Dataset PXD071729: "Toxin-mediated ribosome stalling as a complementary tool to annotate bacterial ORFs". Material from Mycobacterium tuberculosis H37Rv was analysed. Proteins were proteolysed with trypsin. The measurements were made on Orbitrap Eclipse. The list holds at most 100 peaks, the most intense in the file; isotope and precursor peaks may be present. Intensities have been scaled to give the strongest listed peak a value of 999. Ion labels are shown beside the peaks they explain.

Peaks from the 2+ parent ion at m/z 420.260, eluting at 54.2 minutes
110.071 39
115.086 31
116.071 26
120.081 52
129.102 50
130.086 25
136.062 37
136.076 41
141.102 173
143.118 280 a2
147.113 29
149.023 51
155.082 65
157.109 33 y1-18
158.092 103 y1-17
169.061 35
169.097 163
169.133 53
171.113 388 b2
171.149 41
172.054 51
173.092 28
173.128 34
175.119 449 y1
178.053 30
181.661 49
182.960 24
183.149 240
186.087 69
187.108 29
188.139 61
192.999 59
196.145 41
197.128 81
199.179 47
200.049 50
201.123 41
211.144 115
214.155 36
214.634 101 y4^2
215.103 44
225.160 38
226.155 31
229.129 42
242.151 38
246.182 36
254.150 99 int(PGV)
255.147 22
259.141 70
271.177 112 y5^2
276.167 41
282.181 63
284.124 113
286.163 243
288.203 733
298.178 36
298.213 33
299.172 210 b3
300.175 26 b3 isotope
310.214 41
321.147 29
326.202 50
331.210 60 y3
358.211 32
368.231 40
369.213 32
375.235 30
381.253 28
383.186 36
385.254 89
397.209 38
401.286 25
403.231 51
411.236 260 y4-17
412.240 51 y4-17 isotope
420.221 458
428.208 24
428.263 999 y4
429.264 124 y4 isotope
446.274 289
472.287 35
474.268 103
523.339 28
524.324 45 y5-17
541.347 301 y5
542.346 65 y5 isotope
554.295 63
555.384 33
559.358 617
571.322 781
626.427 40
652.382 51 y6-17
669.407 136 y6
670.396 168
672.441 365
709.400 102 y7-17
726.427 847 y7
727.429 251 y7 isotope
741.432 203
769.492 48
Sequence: IGQLPGVR
Confidence: 99%
Alternatives: nothing close
Modified residues: none
Formula: C37H66N12O10
Theoretical neutral mass: 838.5025 Da
Matched intensity: 41%
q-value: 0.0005
Source protein: Uncharacterized protein Rv3786c (Rv3786c, P9WKW9)
Precursor neutral mass: 838.505 Da
Looks chimeric with: VAVPADLR, charge 2, m/z 420.75; its peaks: y2 288.203, y3 403.231, y4 474.268, y5 571.322, y7 741.432